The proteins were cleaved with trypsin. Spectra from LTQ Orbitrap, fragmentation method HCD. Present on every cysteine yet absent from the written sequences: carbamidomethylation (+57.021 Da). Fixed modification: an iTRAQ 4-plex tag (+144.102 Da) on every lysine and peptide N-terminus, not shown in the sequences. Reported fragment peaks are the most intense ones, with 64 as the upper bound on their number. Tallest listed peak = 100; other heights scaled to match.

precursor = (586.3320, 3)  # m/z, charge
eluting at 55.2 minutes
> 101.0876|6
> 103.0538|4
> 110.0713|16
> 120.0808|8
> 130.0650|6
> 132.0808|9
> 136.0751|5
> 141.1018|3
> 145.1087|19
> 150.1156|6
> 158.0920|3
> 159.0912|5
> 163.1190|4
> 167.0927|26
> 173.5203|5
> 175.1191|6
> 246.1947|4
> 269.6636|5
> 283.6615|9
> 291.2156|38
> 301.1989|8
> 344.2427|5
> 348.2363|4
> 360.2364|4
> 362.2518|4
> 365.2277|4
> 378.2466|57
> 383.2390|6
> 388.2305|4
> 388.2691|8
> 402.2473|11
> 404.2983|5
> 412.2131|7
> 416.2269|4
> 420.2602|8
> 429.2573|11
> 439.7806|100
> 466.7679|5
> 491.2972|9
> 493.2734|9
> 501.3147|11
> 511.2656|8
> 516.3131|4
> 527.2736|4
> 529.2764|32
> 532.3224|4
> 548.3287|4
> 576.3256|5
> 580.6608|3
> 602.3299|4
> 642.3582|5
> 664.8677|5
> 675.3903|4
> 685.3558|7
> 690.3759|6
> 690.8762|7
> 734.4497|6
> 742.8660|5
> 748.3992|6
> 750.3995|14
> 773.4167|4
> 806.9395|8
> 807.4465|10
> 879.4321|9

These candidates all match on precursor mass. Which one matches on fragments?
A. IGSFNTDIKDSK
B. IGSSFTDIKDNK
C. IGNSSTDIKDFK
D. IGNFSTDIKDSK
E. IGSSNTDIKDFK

D, which is IGNFSTDIKDSK. Matched b and y ions by option: 9 for A, 3 for B, 4 for C, 11 for D and 3 for E.

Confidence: 0.99
Peak identities: y1 291.2156 | y2 378.2466 | y3 493.2734 | y4(2+) 383.2390 | y5(2+) 439.7806 | y9(2+) 664.8677 | y11(2+) 750.3995 | b3 429.2573 | b4 576.3256 | b7 879.4321 | b10(2+) 690.3759 | y2-H2O 360.2364 | a4 548.3287 | parent-NH3(3+) 580.6608 | int KD 388.2305 | int DIK 501.3147 | F immonium 120.0808 | cleaved tag 145.1087 | b10(2+) iso1 690.8762